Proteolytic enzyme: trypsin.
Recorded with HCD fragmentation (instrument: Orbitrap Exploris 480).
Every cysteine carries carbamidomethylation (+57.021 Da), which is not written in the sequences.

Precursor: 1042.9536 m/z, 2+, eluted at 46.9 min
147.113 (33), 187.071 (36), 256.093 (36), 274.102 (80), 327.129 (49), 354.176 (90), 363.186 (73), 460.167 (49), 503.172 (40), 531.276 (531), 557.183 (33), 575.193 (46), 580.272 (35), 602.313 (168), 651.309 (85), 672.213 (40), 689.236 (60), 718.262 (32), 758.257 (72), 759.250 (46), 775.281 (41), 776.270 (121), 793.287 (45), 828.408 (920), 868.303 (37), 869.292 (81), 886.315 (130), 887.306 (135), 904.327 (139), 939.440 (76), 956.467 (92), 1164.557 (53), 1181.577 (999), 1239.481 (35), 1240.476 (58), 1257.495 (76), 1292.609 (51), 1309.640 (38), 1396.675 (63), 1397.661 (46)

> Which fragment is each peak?
147.113 y1+, 187.071 b2+, 256.093 b3-H2O+, 274.102 b3+, 327.129 b4-H2O+, 354.176 internal-QPQ, 363.186 y3+, 460.167 b5+, 531.276 y5+, 557.183 b6-H2O+, 575.193 b6+, 580.272 internal-PQQPE, 602.313 y6+, 651.309 internal-PQQPEA, 672.213 b7-NH3+, 689.236 b7+, 758.257 b8-H2O+, 776.270 b8+, 828.408 y8+, 886.315 b9-H2O+, 887.306 b9-NH3+, 904.327 b9+, 939.440 y9-NH3+, 956.467 y9+, 1164.557 y11-NH3+, 1181.577 y11+, 1239.481 b12-H2O+, 1240.476 b12-NH3+, 1257.495 b12+, 1292.609 y12-NH3+, 1309.640 y12+, 1396.675 y13+

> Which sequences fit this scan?
DASADDNSQPQQPEAPASEK
Confidence: confident

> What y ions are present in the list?
y1, y3, y5, y6, y8, y9, y11, y12 and y13.